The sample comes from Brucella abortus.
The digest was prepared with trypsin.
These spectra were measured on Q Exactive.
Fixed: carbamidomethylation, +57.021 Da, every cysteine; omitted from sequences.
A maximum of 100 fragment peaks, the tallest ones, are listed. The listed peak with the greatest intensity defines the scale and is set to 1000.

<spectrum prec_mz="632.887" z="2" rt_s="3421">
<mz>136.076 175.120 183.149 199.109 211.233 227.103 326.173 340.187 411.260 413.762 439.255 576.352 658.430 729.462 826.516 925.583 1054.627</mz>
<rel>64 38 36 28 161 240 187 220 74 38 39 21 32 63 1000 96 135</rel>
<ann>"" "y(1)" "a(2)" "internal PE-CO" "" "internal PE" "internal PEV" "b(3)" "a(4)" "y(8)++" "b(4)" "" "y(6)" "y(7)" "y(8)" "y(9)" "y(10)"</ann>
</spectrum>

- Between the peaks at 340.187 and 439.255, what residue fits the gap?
  gap=99.068; residue=valine (V); residue mass=99.068

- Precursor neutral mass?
  M = (m/z − 1.00728) × 2 = 1263.759 Da.

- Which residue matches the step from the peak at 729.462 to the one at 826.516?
  Peak-to-peak difference 97.054; matches proline (P), residue mass 97.053.

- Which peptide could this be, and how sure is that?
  {"LPEVPAGITIVR": 0.99}

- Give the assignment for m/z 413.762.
  m/z: 413.762 | Ion: y(8)++ | Description: the last 8 residues (PAGITIVR), charge 2+

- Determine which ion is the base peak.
  The ion y(8) gives the peak at m/z 826.516; it corresponds to the last 8 residues (PAGITIVR), charge 1+.